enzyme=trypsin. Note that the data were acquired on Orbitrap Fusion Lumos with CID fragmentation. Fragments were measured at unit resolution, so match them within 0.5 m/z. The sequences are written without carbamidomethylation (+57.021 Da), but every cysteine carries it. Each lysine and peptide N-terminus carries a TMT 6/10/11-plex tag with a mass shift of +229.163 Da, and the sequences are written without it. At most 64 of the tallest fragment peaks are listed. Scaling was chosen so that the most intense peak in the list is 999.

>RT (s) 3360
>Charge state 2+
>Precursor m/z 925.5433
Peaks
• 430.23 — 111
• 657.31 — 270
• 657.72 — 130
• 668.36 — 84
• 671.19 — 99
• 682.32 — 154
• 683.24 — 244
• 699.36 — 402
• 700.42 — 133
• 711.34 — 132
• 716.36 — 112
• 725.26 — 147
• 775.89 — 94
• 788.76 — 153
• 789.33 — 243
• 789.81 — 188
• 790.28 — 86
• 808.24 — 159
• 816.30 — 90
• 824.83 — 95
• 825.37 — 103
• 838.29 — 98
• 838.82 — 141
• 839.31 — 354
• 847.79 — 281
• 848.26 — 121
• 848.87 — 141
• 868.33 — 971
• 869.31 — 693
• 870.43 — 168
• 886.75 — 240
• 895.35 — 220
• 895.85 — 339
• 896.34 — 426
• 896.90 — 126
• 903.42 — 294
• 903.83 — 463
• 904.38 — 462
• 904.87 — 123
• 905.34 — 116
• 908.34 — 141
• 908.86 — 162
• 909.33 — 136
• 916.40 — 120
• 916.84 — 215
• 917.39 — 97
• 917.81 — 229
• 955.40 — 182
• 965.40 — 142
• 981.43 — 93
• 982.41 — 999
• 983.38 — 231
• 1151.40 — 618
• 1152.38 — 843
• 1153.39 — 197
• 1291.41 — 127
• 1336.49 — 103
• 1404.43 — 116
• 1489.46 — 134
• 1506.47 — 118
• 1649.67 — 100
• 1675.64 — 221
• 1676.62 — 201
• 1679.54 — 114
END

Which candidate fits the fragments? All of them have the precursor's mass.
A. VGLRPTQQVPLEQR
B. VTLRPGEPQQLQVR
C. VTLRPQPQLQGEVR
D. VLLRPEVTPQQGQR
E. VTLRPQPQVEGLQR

Option B: VTLRPGEPQQLQVR. How many b and y ions match? 4 for A, 11 for B, 7 for C, 5 for D and 6 for E.

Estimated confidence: confident, 99%
Peaks accounted for: y7 at 868.33, y10 +PGE at 1151.40, b2 +VT at 430.23, b4 +LR at 699.36, b7 +PGE at 982.41, b10 2+ +PQQ at 668.36, b12 2+ +LQ at 788.76, b13 2+ +V at 838.29, b4-NH3 at 682.32, b7-NH3 at 965.40, a6 at 825.37, precursor-H2O 2+ at 916.40, b4 M+1 at 700.42, y7 M+1 at 869.31, b7 M+1 at 983.38